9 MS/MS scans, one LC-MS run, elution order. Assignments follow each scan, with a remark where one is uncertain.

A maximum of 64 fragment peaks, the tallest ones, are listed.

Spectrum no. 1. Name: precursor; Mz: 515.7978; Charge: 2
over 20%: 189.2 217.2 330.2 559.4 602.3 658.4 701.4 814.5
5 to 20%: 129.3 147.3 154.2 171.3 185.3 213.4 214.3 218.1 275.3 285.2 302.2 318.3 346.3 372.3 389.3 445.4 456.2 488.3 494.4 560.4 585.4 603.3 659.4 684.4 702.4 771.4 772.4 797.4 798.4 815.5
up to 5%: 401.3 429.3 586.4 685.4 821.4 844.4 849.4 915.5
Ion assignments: none made
Best candidate: unassigned

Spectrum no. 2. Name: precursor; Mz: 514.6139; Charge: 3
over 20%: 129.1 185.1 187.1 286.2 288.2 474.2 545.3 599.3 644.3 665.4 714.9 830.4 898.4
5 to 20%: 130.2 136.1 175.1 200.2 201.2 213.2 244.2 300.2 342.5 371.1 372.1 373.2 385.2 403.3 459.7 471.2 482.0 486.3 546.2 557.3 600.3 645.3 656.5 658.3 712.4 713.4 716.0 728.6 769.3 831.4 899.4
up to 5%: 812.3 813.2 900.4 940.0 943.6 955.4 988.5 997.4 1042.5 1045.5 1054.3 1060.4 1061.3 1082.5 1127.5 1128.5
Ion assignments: 175.1 is y1 | 288.2 is y2 | 403.3 is y3 | 474.2 is y4 | 545.3 is y5 | 644.3 is y6 | 830.4 is y8 | 943.6 is y9 | 1042.5 is y10 | 129.1 is b2 | 244.2 is b3 | 372.1 is b4 | 187.1 is b4++ | 599.3 is b6 | 300.2 is b6++ | 712.4 is b7 | 769.3 is b8 | 898.4 is b9 | 997.4 is b10 | 546.2 is y5 M+1 | 600.3 is b6 M+1 | 645.3 is y6 M+1 | 831.4 is y8 M+1 | 899.4 is b9 M+1
Best candidate: GADKQVIGQ[+0.9840]VAADLR (high)

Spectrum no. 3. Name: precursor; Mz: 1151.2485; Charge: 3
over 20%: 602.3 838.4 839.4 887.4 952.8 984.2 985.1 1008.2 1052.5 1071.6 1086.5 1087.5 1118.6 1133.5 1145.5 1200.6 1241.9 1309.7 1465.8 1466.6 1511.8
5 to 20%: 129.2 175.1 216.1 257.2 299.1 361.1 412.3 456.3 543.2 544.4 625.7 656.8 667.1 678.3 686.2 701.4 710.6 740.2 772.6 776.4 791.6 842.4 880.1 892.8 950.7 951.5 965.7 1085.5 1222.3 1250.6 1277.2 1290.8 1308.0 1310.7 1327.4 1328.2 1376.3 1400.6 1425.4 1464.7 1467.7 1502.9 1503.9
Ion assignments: 175.1 is y1 | 361.1 is y3 | 602.3 is y5 | 701.4 is y6 | 838.4 is y7 | 951.5 is y8 | 1052.5 is y9 | 1309.7 is y12 | 776.4 is y14++ | 984.2 is y18++ | 656.8 is y18+++ | 1327.4 is y24++ | 1511.8 is y27++ | 216.1 is b2 | 1250.6 is b11 | 1200.6 is b22++ | 1308.0 is b24++ | 1376.3 is b25++ | 1502.9 is y27-H2O++ | 299.1 is b3-H2O | 412.3 is b4-H2O | 1008.2 is b18++ or y27+++ | 1145.5 is precursor-H2O+++ | 839.4 is y7 M+1 | 1310.7 is y12 M+1
Best candidate: NTTIPTK[+43.0058]HSQVFSTAEDNQSAVTIHVLQGER (medium)

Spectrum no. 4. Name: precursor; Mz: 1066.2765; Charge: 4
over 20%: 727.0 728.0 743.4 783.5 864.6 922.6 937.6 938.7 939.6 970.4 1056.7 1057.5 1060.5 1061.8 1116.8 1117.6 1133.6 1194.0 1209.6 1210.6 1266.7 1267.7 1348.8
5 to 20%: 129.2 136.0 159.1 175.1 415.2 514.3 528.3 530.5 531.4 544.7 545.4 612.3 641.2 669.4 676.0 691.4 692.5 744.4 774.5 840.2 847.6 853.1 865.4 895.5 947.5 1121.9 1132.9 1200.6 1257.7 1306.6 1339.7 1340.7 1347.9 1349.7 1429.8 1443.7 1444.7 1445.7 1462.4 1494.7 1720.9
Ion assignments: 531.4 is y4 | 895.5 is y7 | 937.6 is y16++ | 1116.8 is y19++ | 1209.6 is y20++ | 1266.7 is y21++ | 1462.4 is y24++ | 129.2 is b2 | 947.5 is b9 | 1060.5 is b10 | 612.3 is b11++ | 669.4 is b12++ | 727.0 is b13++ | 783.5 is b14++ | 1194.0 is b20++ | 514.3 is y4-NH3 | 1257.7 is y21-H2O++ | 136.0 is Imm-Y | 159.1 is Imm-W
Best candidate: AGSPVHREILYNDIYNWDNEPSTNTLEVHIHNLRDK at M+2 (low); alternatively AGSPVHREILYNDIYN[+0.9840]WDNEPSTNTLEVHIHNLRDK at M+1 (very low); alternatively AGSPVHREILYN[+0.9840]DIYNWDNEPSTNTLEVHIHNLRDK at M+1 (very low)
The extra dalton could be deamidation or an isotope peak.

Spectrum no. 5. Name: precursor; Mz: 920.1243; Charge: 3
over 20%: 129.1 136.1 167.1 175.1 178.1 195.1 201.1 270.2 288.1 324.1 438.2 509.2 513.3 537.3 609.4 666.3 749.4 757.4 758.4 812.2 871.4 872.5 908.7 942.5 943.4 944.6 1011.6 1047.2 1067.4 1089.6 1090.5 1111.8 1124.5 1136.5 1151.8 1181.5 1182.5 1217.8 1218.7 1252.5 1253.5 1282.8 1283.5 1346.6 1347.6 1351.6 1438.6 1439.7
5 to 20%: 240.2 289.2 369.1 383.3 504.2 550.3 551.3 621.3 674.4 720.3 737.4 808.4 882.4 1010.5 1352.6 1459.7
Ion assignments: none made
Best candidate: unassigned

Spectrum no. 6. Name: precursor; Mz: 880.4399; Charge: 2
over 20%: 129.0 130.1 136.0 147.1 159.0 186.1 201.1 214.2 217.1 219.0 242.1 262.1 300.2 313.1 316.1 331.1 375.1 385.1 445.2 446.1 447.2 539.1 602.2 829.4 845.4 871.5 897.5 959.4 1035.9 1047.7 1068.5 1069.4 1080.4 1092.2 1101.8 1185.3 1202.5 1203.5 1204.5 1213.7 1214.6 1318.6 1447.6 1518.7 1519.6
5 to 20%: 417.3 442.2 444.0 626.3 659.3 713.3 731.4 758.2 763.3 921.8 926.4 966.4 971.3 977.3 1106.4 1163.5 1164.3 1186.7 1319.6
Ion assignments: 147.1 is y1 | 262.1 is y2 | 375.1 is y3 | 446.1 is y4 | 731.4 is y6 | 845.4 is y7 | 959.4 is y8 | 1106.4 is y9 | 1203.5 is y10 | 602.2 is y10++ | 1318.6 is y11 | 1447.6 is y12 | 1518.7 is y13 | 242.1 is b2 | 313.1 is b3 | 442.2 is b4 | 129.0 is y1-H2O | 713.3 is y6-H2O | 539.1 is b5-H2O | 214.2 is a2 | 626.3 is a6 | 871.5 is precursor-H2O++ | 159.0 is Imm-W | 1204.5 is y10 M+1 | 1319.6 is y11 M+1 | 1519.6 is y13 M+1
Best candidate: QLAEDPFNNWVALN[+0.9840]K (high)

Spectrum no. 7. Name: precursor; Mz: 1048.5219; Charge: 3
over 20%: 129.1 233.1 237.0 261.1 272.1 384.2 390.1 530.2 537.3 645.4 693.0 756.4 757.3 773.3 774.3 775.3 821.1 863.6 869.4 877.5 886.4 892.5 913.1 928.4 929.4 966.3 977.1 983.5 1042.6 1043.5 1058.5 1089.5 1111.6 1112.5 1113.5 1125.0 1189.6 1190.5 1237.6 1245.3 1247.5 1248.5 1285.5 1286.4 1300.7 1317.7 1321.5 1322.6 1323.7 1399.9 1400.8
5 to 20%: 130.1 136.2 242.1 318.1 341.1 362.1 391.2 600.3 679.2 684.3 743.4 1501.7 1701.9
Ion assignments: 773.3 is y7 | 886.4 is y8 | 1058.5 is y10 | 1189.6 is y11 | 1317.7 is y12 | 1501.7 is y14 | 1247.5 is b10 | 693.0 is b11++ | 757.3 is b12++ | 821.1 is b13++ | 877.5 is b14++ | 913.1 is b15++ | 977.1 is b16++ | 1042.6 is b17++ | 1285.5 is b22++ | 966.3 is b25+++ | 869.4 is y8-NH3
Best candidate: WEFIRDGETIHQQLAQMGDLEAIDVAR at M+2 (fairly high)

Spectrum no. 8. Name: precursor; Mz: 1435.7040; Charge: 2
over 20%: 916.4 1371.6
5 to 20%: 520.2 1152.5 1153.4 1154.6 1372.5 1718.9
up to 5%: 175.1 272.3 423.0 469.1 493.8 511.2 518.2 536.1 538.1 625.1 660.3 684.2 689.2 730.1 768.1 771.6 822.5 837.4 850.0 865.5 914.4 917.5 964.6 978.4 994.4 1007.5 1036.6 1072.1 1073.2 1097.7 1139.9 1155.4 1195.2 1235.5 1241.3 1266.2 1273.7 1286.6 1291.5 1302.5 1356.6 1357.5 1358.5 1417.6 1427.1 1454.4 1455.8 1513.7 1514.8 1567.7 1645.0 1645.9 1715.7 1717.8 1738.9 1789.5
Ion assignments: 538.1 is y4 | 1152.5 is y10 | 1356.6 is y12 | 1455.8 is y13 | 1715.7 is y15 | 916.4 is y16++ | 511.2 is b5 | 865.5 is b8 | 1154.6 is b11 | 1513.7 is b14 | 1717.8 is b16 | 520.2 is y4-H2O | 837.4 is a8 | 1273.7 is a12 | 1153.4 is y10 M+1 | 1155.4 is b11 M+1 | 1357.5 is y12 M+1
Best candidate: AARPDIQISSDFIVGFPGETTEDFEK at M+1 (fairly high)

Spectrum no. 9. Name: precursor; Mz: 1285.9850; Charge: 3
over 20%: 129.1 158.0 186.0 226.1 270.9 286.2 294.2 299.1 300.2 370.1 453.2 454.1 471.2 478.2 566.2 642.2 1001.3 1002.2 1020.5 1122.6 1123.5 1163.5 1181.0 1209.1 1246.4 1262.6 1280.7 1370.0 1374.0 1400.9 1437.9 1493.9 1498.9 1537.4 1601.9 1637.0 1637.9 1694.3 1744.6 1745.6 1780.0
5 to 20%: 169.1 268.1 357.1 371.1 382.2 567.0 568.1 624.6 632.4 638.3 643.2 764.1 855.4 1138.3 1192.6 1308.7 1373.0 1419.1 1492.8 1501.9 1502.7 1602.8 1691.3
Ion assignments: 294.2 is y2 | 478.2 is y4 | 1020.5 is y9 | 1262.6 is y11 | 1602.8 is y14 | 1001.3 is y18++ | 1122.6 is y20++ | 1308.7 is y24++ | 1373.0 is y25++ | 1437.9 is y26++ | 1501.9 is y27++ | 1537.4 is y28++ | 1637.0 is y30++ | 186.0 is b2 | 299.1 is b3 | 370.1 is b4 | 471.2 is b5 | 1419.1 is b27++ | 129.1 is y1-H2O | 1492.8 is y27-H2O++ | 169.1 is b2-NH3 | 453.2 is b5-H2O | 566.2 is b6-H2O | 638.3 is b7-NH3 | 158.0 is a2 | 371.1 is b4 M+1
Best candidate: NALATIAQAQEESLGDN[+0.9840]KPADDLLNLEGVDRDLAFK (low); alternatively NALATIAQAQEESLGDNKPADDLLN[+0.9840]LEGVDRDLAFK (very low)
The peaks do not settle the modification site.

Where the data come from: Enzymatic digestion was performed using trypsin. The fragmentation method was HCD, and the measurements were made on Orbitrap Fusion. Fragments were measured at unit resolution, so match them within 0.5 m/z.